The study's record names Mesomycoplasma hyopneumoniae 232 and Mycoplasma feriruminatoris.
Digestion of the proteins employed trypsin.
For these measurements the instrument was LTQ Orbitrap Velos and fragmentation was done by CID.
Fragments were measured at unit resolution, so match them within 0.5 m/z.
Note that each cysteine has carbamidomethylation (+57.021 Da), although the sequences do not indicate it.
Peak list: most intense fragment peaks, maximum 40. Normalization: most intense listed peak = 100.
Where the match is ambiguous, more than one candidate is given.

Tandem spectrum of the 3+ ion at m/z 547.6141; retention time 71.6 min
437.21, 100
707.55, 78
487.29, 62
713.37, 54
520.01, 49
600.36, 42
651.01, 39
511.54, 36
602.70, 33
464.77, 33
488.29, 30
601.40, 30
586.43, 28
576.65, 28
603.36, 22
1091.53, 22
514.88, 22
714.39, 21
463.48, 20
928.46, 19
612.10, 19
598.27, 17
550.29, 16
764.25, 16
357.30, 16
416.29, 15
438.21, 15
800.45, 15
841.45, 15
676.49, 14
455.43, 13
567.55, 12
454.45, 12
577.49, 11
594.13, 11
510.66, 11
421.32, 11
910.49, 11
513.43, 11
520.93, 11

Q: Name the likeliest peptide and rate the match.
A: KLNLENESYIFDR
Posterior probability: 0.99

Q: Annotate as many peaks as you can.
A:
  421.32 b7++
  437.21 y3
  438.21 y3 M+1
  464.77 b8++
  513.43 y8-H2O++
  550.29 y4
  598.27 b5
  602.70 b10++
  676.49 b11++
  713.37 y5
  714.39 y5 M+1
  800.45 y6
  841.45 b7
  910.49 b8-H2O
  928.46 b8
  1091.53 b9

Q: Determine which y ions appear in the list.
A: y3, y4, y5 and y6.

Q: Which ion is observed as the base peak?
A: Ion: y3. m/z: 437.21. Corresponds to the last 3 residues (FDR), charge 1+.

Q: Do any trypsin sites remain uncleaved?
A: 1: after K1.